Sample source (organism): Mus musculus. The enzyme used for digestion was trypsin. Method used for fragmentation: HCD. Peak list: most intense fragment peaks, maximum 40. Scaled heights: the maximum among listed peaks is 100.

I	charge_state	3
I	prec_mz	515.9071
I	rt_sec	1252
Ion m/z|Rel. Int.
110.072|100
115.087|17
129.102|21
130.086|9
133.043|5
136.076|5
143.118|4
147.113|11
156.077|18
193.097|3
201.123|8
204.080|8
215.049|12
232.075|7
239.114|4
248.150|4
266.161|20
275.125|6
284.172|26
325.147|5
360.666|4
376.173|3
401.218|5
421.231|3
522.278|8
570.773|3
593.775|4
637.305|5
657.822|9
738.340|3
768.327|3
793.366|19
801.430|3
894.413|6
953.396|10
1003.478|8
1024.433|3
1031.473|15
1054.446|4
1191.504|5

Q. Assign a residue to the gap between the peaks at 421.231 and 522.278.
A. Delta = 101.047; match: threonine (T) (residue mass 101.048).

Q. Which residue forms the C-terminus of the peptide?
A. Lysine [K].

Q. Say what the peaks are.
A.
  110.072 immonium H
  129.102 y1-H2O
  130.086 y1-NH3
  133.043 immonium C(cam)
  136.076 immonium Y
  147.113 y1
  204.080 a2
  232.075 b2
  239.114 int(TH)
  266.161 y2-H2O
  275.125 int(HH)
  284.172 y2
  376.173 int(THH)
  421.231 y3
  522.278 y4
  637.305 y5
  657.822 y11 2+
  1024.433 b9

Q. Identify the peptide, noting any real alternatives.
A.
#1 AC[Carbamidomethyl]GYRGMLDTHHK, 0.99

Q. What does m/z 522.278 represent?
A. The ion at m/z 522.278 is y4, corresponding to the last 4 residues (THHK), charge 1+.

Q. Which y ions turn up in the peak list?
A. y1, y2, y3, y4, y5 and y11.